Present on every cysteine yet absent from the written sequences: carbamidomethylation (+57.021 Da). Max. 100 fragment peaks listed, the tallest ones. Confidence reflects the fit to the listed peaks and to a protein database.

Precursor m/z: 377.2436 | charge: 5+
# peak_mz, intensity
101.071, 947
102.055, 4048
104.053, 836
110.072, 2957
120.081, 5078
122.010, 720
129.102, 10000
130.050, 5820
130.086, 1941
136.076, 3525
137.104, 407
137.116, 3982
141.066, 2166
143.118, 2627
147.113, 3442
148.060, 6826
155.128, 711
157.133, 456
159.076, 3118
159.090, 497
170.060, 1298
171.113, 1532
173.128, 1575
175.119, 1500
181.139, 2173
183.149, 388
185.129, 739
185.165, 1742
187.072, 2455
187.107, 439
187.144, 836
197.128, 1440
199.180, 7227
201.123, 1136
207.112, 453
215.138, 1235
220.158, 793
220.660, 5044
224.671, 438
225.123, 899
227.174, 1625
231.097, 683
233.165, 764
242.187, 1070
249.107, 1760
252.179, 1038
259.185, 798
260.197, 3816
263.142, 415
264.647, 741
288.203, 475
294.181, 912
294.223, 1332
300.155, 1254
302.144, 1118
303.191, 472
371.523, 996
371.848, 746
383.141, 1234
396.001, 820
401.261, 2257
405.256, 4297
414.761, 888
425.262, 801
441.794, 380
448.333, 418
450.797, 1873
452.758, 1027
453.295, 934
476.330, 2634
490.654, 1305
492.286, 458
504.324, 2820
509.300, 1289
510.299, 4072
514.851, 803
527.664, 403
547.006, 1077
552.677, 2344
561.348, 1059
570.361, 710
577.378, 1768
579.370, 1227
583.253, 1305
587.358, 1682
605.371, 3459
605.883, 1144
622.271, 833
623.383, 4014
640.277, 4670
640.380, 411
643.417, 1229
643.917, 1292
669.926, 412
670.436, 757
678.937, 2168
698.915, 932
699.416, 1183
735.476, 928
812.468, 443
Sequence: LIGELAKEIRKKKDLK
Chance of being right: 0.99
Modifications: none; Protein match: Protein S100-A13 (S100A13, Q99584); Location: 79-94; Taxon: Homo sapiens; Observed mass: 1881.182 Da; Stretches of unproven order: G3-E4, I9-D14
Marked peaks:
129.102  y(1)-H2O
199.180  a(2)
102.055  imm(E)
260.197  y(2)
147.113  y(1)
552.677  y(14)^3
678.937  y(11)^2
130.086  y(1)-NH3
227.174  b(2)
490.654  y(12)^3
643.917  y(10)^2 iso1
643.417  y(10)^2
579.370  y(9)^2
242.187  y(2)-H2O
735.476  y(12)^2
514.851  y(8)^2
570.361  y(9)-H2O^2
669.926  y(11)-H2O^2

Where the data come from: Sample origin: Homo sapiens. The study combines limited proteolysis with SILAC to find proteins whose conformation differs between the non-tumorigenic breast epithelial cell line MCF-10A and the breast cancer cell line MCF-7. Lysates from the two labelled cell lines were mixed and digested either with proteinase K then trypsin, or with trypsin alone. MCF-7 versus MCF-7 mixes served as a null control. Recorded for this sample: strain: MCF-7; material: cell lysate; method: SILAC, Q Exactive; silac pair: MCF-7 vs MCF-7 control. For digestion, trypsin was used. Fragmented by HCD.